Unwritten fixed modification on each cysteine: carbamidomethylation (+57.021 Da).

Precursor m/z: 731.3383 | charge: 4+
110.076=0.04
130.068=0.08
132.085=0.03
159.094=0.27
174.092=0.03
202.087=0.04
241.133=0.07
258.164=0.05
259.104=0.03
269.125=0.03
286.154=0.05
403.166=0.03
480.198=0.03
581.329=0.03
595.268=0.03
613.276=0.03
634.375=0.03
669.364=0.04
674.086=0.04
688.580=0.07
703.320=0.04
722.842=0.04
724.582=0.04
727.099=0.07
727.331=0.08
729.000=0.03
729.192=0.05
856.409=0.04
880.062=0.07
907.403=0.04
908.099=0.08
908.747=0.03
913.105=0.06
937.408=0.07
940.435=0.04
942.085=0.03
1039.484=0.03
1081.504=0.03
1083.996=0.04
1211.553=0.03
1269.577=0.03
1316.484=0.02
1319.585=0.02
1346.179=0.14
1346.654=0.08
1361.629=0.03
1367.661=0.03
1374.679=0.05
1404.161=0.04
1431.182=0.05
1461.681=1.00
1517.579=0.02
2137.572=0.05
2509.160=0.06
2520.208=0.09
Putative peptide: TVELPEDNETAVYTLM(+15.99)PM(+15.99)VMADQHR
Chance of being right: 0.40
Annotation:
y(7)+	856.409
y(23)++	1361.629
b(13)+	1461.681

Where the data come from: The specimen is from Mus musculus. Proteins were proteolysed with trypsin. Instrument for these spectra: TripleTOF 5600.